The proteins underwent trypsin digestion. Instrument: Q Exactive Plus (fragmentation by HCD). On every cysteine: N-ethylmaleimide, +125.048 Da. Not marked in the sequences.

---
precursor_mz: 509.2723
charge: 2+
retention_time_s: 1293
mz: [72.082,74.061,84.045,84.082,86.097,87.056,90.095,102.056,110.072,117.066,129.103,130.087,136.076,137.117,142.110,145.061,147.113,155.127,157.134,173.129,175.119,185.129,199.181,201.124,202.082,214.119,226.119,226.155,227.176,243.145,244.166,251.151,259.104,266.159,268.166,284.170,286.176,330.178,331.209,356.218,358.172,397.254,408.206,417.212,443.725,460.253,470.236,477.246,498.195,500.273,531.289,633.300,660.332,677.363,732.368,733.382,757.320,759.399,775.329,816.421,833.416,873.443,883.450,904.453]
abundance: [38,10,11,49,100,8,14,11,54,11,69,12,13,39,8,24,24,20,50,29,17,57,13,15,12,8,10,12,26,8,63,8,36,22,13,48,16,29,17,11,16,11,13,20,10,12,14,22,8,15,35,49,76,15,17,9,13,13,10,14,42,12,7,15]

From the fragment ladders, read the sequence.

A precursor at m/z 509.2723 with charge 2+ means a neutral mass of 1016.530 Da.

Stepping through the y ions from the C-terminus, beginning from water plus a proton (19.018):
y1 147.113: +128.095 = K
y(n) 470.236: +323.123 = a mass that would fit H + W
y(n) 633.300: +163.064 = Y
y(n) 732.368: +99.068 = V
y(n) 833.416: +101.048 = T
y(n) 904.453: +71.037 = A
Step from the final y ion to the whole peptide (MH+): 113.08 = L/I

b series | from N-terminus | start H+ (1.007):
b2 185.129: +184.122 = a mass that would fit A + L/I
b3 286.176: +101.047 = T

Result: LATVY[323.123]K, incomplete where a mass is shown. Leu and Ile weigh the same, so both are written L.

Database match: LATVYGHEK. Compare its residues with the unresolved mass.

323.123: GHE, 323.123 by calculation
The peptide's calculated mass is 1016.529 Da.

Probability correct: 90%
Could also be: LATVYGEHK (confidence 5%)
Peak annotations (best match):
147.113	y1+
470.236	y4+
633.300	y5+
732.368	y6+
833.416	y7+
417.212	y7++
904.453	y8+
185.129	b2+
286.176	b3+
129.103	y1-H2O+
130.087	y1-NH3+
358.172	y6-NH3++
408.206	y7-H2O++
443.725	y8-H2O++
268.166	b3-H2O+
157.134	a2+
500.273	precursor-H2O++
72.082	imm. V
74.061	imm. T
84.045	imm. E-H2O
84.082	imm. K-NH3
86.097	imm. L/I
102.056	imm. E
110.072	imm. H
136.076	imm. Y